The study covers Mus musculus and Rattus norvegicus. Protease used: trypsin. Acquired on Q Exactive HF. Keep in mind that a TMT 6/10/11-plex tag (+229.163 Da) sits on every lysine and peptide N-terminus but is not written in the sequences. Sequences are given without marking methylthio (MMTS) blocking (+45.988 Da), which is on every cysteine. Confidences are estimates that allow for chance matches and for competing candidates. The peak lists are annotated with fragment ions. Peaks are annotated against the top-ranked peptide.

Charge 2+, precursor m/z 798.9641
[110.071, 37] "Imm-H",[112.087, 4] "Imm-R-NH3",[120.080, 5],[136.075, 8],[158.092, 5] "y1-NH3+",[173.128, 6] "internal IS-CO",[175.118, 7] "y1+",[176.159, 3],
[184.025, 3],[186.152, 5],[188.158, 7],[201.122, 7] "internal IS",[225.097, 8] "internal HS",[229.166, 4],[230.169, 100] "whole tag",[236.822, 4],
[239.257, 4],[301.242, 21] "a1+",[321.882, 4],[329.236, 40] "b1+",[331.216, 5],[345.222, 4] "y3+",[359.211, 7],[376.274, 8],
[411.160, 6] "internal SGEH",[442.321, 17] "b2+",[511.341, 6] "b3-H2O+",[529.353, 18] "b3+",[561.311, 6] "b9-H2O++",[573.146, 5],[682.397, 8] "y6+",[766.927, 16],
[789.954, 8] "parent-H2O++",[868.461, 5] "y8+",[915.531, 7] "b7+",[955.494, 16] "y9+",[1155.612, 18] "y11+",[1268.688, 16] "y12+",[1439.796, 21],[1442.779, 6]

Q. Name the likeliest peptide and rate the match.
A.
1. VISLSGEHSIIGR: very strong, 99%

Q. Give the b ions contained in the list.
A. b1, b2, b3 and b7.